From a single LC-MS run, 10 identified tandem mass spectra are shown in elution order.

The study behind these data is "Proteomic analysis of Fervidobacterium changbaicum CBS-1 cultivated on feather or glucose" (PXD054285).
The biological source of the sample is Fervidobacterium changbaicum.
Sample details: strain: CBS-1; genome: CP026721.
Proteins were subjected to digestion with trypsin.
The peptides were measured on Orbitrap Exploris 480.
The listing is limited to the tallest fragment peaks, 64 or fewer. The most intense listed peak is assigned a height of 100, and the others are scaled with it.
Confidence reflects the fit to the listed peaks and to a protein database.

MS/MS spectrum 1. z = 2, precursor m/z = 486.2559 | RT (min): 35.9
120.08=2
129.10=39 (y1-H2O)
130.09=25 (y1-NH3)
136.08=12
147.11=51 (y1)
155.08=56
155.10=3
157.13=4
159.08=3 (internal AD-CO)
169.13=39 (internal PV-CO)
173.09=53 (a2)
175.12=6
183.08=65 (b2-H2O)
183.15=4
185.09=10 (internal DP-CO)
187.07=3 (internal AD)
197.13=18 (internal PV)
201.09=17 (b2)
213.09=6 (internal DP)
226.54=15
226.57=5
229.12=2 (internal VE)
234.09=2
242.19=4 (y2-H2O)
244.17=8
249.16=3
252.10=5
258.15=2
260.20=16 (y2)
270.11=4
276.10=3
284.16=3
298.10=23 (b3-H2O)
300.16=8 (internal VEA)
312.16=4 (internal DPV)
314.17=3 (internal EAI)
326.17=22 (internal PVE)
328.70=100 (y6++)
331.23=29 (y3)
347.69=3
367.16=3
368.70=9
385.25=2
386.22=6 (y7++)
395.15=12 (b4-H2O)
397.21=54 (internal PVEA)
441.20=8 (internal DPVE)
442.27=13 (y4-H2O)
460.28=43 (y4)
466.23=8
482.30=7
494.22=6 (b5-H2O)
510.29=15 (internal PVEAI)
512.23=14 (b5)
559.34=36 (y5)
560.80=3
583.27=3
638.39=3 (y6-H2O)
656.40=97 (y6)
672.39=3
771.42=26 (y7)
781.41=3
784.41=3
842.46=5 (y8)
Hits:
1) EADPVEAIK, 99%
Precursor mass error: +0.1 ppm

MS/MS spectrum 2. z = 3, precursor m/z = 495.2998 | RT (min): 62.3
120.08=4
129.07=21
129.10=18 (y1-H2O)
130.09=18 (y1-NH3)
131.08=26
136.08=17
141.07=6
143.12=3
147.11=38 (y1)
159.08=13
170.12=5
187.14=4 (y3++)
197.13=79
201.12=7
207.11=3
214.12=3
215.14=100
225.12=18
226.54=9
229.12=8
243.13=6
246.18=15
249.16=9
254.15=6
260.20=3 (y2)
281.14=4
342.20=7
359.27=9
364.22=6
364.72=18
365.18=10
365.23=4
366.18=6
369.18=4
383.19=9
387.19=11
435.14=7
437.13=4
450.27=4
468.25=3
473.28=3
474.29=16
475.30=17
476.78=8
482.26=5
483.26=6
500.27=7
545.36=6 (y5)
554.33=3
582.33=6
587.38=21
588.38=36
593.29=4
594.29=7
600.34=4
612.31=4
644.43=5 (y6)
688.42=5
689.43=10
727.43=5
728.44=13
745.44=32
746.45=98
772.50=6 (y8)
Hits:
1) VKDLGAQGAVTALLK, 90%
Precursor mass error: +0.4 ppm

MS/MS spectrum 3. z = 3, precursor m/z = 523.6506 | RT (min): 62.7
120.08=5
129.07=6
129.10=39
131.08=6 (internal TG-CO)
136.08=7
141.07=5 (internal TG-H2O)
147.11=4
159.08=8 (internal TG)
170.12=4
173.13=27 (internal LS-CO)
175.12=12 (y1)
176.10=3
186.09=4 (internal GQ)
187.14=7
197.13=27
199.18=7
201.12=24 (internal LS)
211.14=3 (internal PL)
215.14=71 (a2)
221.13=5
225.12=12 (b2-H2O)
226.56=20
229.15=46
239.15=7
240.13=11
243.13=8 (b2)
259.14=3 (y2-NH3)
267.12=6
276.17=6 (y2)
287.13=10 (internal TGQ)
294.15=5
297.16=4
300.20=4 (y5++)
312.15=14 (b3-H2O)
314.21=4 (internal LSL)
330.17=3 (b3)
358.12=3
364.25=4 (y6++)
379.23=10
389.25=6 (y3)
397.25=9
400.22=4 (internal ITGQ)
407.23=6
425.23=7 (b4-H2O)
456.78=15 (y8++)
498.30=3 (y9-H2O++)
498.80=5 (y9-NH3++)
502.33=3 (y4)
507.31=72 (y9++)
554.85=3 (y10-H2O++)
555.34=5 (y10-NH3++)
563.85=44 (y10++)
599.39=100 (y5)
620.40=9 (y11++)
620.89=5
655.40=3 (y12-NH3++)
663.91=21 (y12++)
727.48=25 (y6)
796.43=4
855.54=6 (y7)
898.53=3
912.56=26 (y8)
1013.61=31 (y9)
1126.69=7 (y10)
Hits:
1) ELSLITGQKPLITR, 99%
Precursor mass error: +0.1 ppm

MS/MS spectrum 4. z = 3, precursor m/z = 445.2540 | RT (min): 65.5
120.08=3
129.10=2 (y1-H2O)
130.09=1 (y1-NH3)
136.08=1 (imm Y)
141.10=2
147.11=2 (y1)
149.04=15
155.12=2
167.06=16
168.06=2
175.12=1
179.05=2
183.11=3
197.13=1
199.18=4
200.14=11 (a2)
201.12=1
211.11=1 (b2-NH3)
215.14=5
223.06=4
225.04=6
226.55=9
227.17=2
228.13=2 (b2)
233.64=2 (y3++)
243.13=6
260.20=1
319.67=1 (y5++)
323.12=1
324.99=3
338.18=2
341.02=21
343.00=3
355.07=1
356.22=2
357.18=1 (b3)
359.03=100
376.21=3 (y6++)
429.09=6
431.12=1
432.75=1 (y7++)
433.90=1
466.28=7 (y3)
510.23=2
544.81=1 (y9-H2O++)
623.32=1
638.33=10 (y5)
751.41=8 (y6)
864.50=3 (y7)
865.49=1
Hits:
1) NIELLLGDYRK, 99%
Precursor mass error: +0.0 ppm

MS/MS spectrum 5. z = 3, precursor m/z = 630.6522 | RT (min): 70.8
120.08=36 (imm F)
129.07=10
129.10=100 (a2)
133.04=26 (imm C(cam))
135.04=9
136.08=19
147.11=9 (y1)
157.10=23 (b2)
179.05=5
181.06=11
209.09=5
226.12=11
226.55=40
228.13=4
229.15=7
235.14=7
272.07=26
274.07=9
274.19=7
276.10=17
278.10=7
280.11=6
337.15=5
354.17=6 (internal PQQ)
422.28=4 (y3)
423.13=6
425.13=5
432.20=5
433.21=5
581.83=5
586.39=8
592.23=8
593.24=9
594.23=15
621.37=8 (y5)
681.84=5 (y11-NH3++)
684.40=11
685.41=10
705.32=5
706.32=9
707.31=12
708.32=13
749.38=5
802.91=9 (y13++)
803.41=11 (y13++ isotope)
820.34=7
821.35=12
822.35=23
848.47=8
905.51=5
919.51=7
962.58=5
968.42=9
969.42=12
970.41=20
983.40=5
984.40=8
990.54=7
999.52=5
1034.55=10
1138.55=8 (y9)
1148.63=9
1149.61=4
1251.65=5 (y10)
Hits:
1) GVEPQQLC(+57.02)DELAQKFK, 90%
Precursor mass error: -0.3 ppm

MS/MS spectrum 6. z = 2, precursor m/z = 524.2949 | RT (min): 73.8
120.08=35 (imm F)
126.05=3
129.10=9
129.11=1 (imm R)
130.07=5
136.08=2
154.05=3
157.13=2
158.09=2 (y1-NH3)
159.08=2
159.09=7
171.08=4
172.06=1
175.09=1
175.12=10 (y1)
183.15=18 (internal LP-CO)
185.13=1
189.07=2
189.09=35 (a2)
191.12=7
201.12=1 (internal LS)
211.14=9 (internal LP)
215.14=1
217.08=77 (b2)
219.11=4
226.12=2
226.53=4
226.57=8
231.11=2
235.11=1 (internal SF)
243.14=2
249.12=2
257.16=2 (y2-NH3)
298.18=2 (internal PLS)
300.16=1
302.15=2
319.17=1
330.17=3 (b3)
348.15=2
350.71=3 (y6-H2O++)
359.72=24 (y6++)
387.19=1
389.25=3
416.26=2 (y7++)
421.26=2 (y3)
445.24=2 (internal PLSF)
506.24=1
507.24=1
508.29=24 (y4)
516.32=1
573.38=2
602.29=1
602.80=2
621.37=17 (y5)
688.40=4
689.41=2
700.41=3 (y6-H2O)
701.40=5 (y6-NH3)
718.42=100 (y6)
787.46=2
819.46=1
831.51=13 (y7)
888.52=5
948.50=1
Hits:
1) SELPLSFVR, 99%
Precursor mass error: -0.8 ppm
Apparently also in the isolation window: FAEFWTVDAINKK/3 at m/z 523.61, with b2 219.11, b3 348.15, y3 389.25, y6 688.40, y7 787.46, y8 888.52

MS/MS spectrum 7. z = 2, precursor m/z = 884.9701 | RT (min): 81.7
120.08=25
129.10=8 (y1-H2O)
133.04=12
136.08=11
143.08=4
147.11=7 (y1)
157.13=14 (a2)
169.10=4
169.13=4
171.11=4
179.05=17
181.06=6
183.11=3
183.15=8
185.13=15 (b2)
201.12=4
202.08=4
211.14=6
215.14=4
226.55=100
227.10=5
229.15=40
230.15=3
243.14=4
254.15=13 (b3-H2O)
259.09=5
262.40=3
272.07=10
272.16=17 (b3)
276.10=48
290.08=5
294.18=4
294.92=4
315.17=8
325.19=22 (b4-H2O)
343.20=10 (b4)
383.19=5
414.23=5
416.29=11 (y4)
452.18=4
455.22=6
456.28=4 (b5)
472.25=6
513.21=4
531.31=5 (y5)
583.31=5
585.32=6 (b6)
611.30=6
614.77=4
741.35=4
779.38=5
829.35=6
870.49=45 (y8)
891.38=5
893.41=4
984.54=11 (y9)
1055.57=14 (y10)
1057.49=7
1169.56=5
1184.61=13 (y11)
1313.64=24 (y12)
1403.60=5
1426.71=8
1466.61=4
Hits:
1) ALSALEEANPELDGVLK, 99%
Precursor mass error: +0.1 ppm

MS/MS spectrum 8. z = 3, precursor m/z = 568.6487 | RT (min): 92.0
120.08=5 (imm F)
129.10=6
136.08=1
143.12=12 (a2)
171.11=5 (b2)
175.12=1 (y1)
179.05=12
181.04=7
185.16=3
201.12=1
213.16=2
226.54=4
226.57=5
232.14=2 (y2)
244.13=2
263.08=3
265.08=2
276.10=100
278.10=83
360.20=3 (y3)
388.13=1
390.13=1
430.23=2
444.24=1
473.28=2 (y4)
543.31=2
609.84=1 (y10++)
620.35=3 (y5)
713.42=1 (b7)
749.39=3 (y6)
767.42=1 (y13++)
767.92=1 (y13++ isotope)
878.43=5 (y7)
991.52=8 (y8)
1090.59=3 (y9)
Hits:
1) AVLSDKVIEEFLQGR, 99%
Precursor mass error: -0.7 ppm

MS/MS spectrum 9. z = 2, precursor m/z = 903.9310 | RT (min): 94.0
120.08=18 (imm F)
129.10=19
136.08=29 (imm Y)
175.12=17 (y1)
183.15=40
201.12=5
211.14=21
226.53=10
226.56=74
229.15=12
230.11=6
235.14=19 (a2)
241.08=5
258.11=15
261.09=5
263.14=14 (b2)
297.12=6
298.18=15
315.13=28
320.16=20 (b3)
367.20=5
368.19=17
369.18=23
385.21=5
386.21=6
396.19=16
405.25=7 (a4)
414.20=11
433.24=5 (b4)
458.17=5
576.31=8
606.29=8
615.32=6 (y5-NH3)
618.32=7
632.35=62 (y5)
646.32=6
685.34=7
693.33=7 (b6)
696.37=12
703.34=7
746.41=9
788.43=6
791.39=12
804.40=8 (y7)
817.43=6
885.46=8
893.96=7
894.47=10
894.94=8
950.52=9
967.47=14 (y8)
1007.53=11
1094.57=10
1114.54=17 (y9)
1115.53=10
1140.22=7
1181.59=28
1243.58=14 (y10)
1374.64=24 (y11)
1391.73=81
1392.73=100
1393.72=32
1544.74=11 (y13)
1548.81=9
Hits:
1) YVGIMEFYGDPNFVR, 99%
Precursor mass error: +1.5 ppm

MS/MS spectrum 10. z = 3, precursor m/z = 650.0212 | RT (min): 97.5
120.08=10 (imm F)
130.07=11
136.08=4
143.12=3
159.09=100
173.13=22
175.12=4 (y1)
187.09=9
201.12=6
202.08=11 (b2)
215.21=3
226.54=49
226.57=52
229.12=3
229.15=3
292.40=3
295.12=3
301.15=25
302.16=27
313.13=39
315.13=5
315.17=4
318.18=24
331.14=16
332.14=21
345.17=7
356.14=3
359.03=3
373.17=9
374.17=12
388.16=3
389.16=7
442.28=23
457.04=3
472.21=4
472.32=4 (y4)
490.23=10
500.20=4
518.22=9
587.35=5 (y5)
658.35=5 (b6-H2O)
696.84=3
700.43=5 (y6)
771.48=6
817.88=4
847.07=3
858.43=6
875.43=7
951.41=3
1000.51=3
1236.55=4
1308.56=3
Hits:
1) SNLLFTTGSQQALDLIAR, 90%
Precursor mass error: -0.4 ppm